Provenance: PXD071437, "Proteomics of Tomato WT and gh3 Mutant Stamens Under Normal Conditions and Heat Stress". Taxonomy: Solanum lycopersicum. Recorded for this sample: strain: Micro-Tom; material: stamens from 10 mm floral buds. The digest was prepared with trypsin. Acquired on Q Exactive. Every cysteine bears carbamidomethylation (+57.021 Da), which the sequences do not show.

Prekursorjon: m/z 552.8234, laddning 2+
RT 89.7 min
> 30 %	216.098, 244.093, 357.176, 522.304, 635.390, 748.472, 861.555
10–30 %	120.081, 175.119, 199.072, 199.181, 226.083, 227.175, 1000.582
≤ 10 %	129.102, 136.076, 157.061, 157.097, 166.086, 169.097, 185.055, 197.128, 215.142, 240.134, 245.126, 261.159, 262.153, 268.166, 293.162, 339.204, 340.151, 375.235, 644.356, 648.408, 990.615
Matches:
#1 NEILLFLSR [0.99]
Precursor error: -1.5 ppm; Matched intensity: 84%
Identified fragments: Imm-F (120.081), y1 (175.119), int. IL-CO (199.181), a2 (216.098), b2-H2O (226.083), int. IL (227.175), b2 (244.093), y2-NH3 (245.126), int. LF (261.159), y2 (262.153), b3-NH3 (340.151), b3 (357.176), y3 (375.235), y4 (522.304), y5 (635.390), y6 (748.472), y7 (861.555)